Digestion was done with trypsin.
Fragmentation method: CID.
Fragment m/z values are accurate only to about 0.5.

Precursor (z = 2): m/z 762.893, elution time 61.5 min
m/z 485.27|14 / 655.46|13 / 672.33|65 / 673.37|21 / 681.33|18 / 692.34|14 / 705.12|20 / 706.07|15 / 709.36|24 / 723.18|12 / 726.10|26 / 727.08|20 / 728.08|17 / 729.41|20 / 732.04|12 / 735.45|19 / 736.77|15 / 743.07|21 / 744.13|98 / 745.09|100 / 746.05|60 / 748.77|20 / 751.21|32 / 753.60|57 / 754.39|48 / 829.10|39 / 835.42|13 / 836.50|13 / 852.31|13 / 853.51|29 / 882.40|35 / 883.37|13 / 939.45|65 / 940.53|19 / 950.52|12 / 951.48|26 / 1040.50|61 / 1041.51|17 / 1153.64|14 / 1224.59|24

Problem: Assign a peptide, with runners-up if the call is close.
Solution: WNALTGPIPDDVAR (confident)

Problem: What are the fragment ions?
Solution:
- y9, 939.45
- y6, 672.33
- y10, 1040.50
- prec-H2O^2, 753.60
- y8, 882.40
- b8, 853.51
- y12, 1224.59
- y6+i, 673.37
- y9+i, 940.53
- y10+i, 1041.51
- y11, 1153.64
- b4, 485.27
- y8+i, 883.37
- b8-H2O, 835.42
- b9, 950.52

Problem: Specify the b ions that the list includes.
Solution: b4, b8 and b9.